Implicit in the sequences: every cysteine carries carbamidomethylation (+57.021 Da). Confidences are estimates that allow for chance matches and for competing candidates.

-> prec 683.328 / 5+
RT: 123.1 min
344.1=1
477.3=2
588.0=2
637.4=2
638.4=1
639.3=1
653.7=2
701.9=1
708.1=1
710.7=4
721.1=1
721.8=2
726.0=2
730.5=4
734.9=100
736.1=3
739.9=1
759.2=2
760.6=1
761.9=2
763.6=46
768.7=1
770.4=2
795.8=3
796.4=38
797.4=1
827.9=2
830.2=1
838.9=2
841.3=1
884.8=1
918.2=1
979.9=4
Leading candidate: DDMDPSTFEAKAAMILHGLGFTQEMMAKPTK picked at isotope +1
Assignment confidence: leaning, 75%
Alternatives: something unlisted - doubtful, 25%
Fragment matches:
mz,ion
726.0,y20+++
838.9,y15++

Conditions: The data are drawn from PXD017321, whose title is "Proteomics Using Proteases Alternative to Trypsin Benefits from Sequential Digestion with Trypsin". Organism of origin: Schizosaccharomyces pombe OY26. Sample details: strain: oy26; material: whole cell lysate; extract: in-gel digest with AspN. Proteins were cut into peptides with Asp-N. The measurements used LTQ Orbitrap Elite as the mass spectrometer and CID for fragmentation. Fragments were measured at unit resolution, so match them within 0.5 m/z.